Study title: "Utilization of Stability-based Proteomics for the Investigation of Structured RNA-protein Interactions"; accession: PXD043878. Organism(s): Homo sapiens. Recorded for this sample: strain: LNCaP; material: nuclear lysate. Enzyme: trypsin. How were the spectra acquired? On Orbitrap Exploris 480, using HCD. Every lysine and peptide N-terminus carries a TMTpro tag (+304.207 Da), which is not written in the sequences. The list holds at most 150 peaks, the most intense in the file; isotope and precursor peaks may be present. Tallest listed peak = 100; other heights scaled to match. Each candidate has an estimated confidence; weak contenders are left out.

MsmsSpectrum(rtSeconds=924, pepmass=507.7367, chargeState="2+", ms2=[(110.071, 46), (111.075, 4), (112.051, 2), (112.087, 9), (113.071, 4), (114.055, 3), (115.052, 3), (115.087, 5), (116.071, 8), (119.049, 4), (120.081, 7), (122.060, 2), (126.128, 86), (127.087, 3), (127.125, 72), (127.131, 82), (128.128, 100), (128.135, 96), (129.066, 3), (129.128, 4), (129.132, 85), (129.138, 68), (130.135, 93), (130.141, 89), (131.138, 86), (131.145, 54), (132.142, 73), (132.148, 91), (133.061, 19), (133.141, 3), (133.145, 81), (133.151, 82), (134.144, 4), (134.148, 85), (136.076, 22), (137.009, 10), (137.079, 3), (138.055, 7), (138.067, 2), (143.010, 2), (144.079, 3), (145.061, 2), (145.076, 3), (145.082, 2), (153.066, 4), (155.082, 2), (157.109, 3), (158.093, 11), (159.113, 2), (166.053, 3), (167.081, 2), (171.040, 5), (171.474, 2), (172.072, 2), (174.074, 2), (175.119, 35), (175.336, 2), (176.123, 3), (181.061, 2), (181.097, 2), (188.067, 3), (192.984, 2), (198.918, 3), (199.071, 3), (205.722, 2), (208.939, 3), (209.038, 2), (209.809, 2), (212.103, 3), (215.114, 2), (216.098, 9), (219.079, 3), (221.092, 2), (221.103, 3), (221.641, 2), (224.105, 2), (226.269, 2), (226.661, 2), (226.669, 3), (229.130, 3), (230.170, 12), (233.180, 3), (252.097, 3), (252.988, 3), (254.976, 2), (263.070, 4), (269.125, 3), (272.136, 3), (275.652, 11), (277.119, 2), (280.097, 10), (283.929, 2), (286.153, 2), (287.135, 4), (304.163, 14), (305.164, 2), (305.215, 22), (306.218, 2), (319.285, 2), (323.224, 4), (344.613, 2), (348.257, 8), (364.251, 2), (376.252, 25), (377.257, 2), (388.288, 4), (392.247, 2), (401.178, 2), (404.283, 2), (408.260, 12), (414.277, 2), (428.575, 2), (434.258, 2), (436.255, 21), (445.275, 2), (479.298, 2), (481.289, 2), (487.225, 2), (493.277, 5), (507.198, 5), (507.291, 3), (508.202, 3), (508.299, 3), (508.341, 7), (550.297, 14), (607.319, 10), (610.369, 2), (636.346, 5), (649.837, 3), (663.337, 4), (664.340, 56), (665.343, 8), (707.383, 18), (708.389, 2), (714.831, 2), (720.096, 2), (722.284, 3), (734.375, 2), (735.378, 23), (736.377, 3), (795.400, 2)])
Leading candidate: MGGGGAM[Oxidation]N
Estimated confidence: confident
Chemical formula: C33[13C]7H68N10[15N]2O14S2
Calculated monoisotopic mass: 1013.4595 Da
Precursor error: -0.6 ppm
Intensity explained: 77%
Bonds covered: 6 of 7
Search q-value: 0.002
Protein: Splicing factor, proline- and glutamine-rich (SFPQ, P23246)
Residues: 612-619
Peptide ends: one end was not made by the enzyme
Residues whose order the peaks leave open: M7-N8
Fragment assignments:
  280.097 y_2 +M[Oxidation]N
  436.255 b_1 +M
  493.277 b_2 +G
  550.297 b_3 +G
  607.319 b_4 +G
  664.340 b_5 +G
  735.378 b_6 +A
  216.098 y_2-CH4SO
  263.070 y_2-NH3
  287.135 y_3-CH4SO
  401.178 y_5-CH4SO
  408.260 a_1
  636.346 a_5
  707.383 a_6
  172.072 internal GGG
  305.215 cleaved tag
  126.128 reporter
  127.125 reporter
  127.131 reporter
  128.128 reporter
  128.135 reporter
  129.128 reporter
  129.132 reporter
  129.138 reporter
  130.135 reporter
  130.141 reporter
  131.138 reporter
  131.145 reporter
  132.142 reporter
  132.148 reporter
  133.141 reporter
  133.145 reporter
  133.151 reporter
  134.144 reporter
  134.148 reporter
  306.218 cleaved tag isotope
  665.343 b_5 isotope
  708.389 a_6 isotope
  736.377 b_6 isotope